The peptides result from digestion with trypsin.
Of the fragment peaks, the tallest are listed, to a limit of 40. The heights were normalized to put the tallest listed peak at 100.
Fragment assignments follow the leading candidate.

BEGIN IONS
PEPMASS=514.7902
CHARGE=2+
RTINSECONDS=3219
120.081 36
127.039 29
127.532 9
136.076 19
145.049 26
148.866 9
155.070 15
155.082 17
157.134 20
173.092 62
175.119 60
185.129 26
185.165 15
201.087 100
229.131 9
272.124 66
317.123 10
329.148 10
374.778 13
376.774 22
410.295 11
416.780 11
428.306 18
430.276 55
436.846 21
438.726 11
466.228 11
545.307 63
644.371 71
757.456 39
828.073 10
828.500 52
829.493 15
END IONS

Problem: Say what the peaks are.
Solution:
mz,ion
175.119,y1
430.276,y4
545.307,y5
644.371,y6
757.456,y7
828.500,y8
201.087,b2
272.124,b3
229.131,y2-NH3
173.092,a2
157.134,internal-AL-CO
185.129,internal-AL

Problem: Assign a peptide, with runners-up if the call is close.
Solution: AEALVDAIAR
Conf.: almost certain, 99%